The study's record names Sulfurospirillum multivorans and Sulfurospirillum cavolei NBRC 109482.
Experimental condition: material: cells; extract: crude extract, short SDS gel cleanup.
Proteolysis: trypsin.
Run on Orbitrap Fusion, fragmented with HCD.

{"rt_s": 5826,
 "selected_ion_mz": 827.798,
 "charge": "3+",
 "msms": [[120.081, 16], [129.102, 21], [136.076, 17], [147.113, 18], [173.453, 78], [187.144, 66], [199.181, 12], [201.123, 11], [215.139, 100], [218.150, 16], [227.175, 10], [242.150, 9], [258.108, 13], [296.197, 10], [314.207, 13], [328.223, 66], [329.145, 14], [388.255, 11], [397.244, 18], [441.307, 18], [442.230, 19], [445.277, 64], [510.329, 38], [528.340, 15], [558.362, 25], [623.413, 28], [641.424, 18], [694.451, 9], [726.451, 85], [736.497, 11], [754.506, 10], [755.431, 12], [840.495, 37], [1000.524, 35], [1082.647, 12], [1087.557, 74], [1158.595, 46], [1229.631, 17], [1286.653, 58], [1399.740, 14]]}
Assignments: {"y1 +K": 147.113, "y2 +A": 218.150, "y4 +GL": 388.255, "y5 +G": 445.277, "y6 +I": 558.362, "y8 +PA": 726.451, "y9 +N": 840.495, "y10 +C(+57.02)": 1000.524, "y11 +S": 1087.557, "y12 +A": 1158.595, "y13 +A": 1229.631, "y14 +G": 1286.653, "y15 +I": 1399.740, "b2 +TL": 215.139, "b3 +L": 328.223, "b4 +I": 441.307, "b5 +S": 528.340, "b6 +I": 641.424, "b7 +L": 754.506, "b10 +AEQ": 1082.647, "y1-H2O": 129.102, "y2-NH3": 201.123, "y3-NH3": 314.207, "b5-H2O": 510.329, "b6-H2O": 623.413, "b7-H2O": 736.497, "a2": 187.144, "int LL-CO": 199.181, "int LL": 227.175, "int QI": 242.150, "int EQ": 258.108, "int AEQ": 329.145, "int LAEQ": 442.230}
Putative peptide: TLLISILAEQIGAASC(+57.02)NPAIGGLAK
Est. probability: 0.99
Modifications: carbamidomethylation on C16
Explained intensity: 86%
Cleavages seen: 19 of 24
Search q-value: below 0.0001
Neutral mass: 2480.372 Da
Order not shown by the fragments: T1-L2, A8-Q10, P18-A19, G22-L23